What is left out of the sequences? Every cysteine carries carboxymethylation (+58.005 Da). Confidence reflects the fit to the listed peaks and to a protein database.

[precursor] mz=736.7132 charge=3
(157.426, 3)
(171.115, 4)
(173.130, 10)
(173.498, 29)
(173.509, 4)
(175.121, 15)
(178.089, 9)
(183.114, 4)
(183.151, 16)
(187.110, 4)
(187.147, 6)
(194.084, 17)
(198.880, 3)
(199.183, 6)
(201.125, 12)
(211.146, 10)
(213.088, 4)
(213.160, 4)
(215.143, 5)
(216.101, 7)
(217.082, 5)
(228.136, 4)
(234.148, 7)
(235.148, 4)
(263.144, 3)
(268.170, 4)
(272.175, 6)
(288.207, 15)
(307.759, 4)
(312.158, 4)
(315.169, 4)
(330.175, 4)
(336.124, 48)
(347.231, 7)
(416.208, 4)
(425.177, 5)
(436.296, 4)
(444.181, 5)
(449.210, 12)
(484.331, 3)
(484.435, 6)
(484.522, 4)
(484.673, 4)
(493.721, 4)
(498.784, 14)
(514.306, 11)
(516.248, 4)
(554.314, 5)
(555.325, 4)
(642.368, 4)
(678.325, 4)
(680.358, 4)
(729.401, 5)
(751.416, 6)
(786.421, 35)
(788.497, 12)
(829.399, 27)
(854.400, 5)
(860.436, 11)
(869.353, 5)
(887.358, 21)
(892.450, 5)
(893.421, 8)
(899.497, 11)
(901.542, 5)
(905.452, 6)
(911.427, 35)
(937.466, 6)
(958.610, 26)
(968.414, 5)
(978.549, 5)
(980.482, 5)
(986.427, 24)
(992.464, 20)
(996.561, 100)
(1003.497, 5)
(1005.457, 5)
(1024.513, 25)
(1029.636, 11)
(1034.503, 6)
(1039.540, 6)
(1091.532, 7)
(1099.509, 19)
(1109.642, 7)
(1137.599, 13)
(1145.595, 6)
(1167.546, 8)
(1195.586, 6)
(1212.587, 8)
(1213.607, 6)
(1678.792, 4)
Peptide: M[Dioxidation]KDSYTEVLLPLGSQPELR 0.80; or something unlisted 0.20
Measured neutral mass: 2207.118 Da
Interpreted peaks:
* 175.12 = y(1)
* 288.21 = y(2)
* 514.31 = y(4)
* 642.37 = y(5)
* 729.40 = y(6)
* 786.42 = y(7)
* 899.50 = y(8)
* 996.56 = y(9)
* 498.78 = y(9)++
* 1109.64 = y(10)
* 555.33 = y(10)++
* 887.36 = b(7)
* 444.18 = b(7)++
* 986.43 = b(8)
* 493.72 = b(8)++
* 1099.51 = b(9)
* 1212.59 = b(10)
* 978.55 = y(9)-H2O
* 869.35 = b(7)-H2O
* 968.41 = b(8)-H2O
* 1195.59 = b(10)-NH3
* 268.17 = int PLG

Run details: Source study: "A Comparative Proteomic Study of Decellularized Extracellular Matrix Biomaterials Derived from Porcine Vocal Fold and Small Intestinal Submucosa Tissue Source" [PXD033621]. The biological material was derived from Sus scrofa. The sample: material: small intestinal submucosa; treatment: decellularized (commercial). Cleaved with trypsin. Instrument for these spectra: Orbitrap Fusion.